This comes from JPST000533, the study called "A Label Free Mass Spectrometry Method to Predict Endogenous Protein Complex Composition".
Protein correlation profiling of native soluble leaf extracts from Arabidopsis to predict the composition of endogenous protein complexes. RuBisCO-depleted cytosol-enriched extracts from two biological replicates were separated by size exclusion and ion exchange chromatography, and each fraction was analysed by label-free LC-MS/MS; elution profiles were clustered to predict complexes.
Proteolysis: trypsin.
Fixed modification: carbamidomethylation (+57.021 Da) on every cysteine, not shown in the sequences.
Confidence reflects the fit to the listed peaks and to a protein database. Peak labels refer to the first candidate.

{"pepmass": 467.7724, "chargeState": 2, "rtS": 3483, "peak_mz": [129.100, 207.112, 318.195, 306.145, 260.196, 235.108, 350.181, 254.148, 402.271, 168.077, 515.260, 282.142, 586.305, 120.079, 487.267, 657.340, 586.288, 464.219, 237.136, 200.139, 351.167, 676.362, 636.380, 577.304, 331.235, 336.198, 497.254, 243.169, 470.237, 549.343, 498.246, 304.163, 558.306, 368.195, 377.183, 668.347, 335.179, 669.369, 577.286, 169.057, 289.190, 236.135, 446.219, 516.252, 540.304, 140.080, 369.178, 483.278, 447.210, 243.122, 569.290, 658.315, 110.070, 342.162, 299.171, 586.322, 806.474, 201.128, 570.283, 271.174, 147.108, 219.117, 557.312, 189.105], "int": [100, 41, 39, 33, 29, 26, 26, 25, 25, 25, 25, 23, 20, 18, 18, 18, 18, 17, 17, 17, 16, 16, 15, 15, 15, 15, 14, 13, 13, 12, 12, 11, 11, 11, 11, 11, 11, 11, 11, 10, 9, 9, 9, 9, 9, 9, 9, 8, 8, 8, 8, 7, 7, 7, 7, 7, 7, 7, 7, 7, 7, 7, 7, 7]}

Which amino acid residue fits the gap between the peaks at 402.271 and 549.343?
The residue matching the gap of 147.072 is phenylalanine (F), residue mass 147.068.

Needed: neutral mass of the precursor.
The m/z less the proton mass (1.00728), all multiplied by 2, is 933.530 Da.

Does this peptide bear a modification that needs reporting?
No, nothing to report.

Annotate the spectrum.
mz,ion
120.079,immonium F
168.077,b2-H2O
243.169,y2-NH3
260.196,y2
271.174,a3
282.142,b3-NH3
299.171,b3
306.145,internal SFA
331.235,y3
368.195,b4-H2O
369.178,b4-NH3
377.183,internal SFAA
402.271,y4
515.260,b5-H2O
516.252,b5-NH3
549.343,y5
586.305,b6-H2O
636.380,y6
657.340,b7-H2O
658.315,b7-NH3
806.474,y8

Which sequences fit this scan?
1) QGISFAAKI [99%]

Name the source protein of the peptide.
Monodehydroascorbate reductase 1, peroxisomal (MDAR1, Q9LFA3), residues 426 to 434; the same sequence is also encoded elsewhere (other genes: 1).